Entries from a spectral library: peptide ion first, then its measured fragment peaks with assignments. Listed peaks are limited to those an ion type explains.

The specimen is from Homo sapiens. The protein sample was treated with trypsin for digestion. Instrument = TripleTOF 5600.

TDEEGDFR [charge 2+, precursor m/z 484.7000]
[175.121, 157] y1+
[189.089, 325] a2+
[199.072, 115] b2-H2O+
[217.082, 665] b2+
[305.158, 99] y2-NH3+
[322.190, 999] y2+
[346.125, 132] b3+
[475.697, 98] prec-H2O++
[494.234, 565] y4+
[605.258, 108] y5-H2O+
[734.315, 158] y6-H2O+
[752.318, 906] y6+
[867.363, 415] y7+
Conf.: 0.99

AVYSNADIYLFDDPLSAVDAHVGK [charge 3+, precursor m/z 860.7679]
[86.095, 266] L/I immonium
[136.076, 474] Y immonium
[143.120, 196] a2+
[171.113, 194] b2+
[300.153, 170] int. ADI
[303.203, 225] y3+
[324.132, 376] int. DAH
[390.238, 194] int. IYL
[392.180, 242] int. DIY
[440.256, 300] y4+
[547.304, 218] y11++
[626.316, 367] y6+
[721.320, 255] b7+
[725.404, 445] y7+
[796.446, 445] y8+
[883.478, 999] y9+
[996.562, 176] y10+
[1093.588, 495] y11+
[1323.642, 266] y13+
[1470.722, 344] y14+
Conf.: 0.99

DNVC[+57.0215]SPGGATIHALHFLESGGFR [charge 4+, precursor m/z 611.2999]
[202.079, 324] a2+
[283.141, 314] int. PGGA
[312.117, 349] b3-NH3+
[322.186, 311] y2+
[523.264, 817] y5+
[622.984, 318] y18+++
[652.312, 524] y6+
[685.864, 345] y12++
[705.342, 277] y20+++
[757.346, 394] b15-NH3++
[765.404, 999] y7+
[885.455, 345] y17++
[912.445, 672] y8+
[1049.523, 524] y9+
[1162.588, 345] y10+
Conf.: 0.99